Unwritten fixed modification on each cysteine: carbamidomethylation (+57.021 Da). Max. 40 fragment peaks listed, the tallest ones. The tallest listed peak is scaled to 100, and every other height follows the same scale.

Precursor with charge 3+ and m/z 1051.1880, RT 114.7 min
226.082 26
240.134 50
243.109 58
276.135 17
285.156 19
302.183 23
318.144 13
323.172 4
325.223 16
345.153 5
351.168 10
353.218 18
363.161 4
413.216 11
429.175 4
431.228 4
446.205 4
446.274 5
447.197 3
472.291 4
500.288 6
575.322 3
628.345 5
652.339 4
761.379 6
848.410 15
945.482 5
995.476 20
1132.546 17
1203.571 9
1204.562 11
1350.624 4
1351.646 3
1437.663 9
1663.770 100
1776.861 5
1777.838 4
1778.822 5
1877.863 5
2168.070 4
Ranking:
1. AVNQPAAIFQSFTIPESFAHFSGEEGTLR, probability 99%
Modified residues: none
Chemical formula: C143H211N37O44
Theoretical neutral mass: 3150.5411 Da
Matched intensity: 71%
Backbone bonds with an ion: 14 of 28
Precursor neutral mass: 3150.542 Da
Order not fixed by the main ion series: A1-N3, P5-A7, I8-T13, P15-E16, G23-E24, G26-R29
What each peak is:
446.274  y4
575.322  y5 +E
761.379  y7 +GE
848.410  y8 +S
995.476  y9 +F
1132.546  y10 +H
1203.571  y11 +A
1350.624  y12 +F
1437.663  y13 +S
1663.770  y15 +PE
1776.861  y16 +I
285.156  b3 +AVN
413.216  b4 +Q
652.339  b7 +PAA
240.134  internal PAA
243.109  internal NQ
276.135  internal FQ
353.218  internal PAAI
500.288  internal PAAIF
628.345  internal PAAIFQ

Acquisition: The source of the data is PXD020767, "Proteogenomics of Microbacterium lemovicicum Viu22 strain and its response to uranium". Source organism: Microbacterium sp. LEw-1055. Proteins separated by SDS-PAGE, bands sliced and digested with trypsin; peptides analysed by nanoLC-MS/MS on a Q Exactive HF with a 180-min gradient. Sample conditions: strain: Viu22. Proteolytic enzyme: trypsin. Instrument: Q Exactive HF.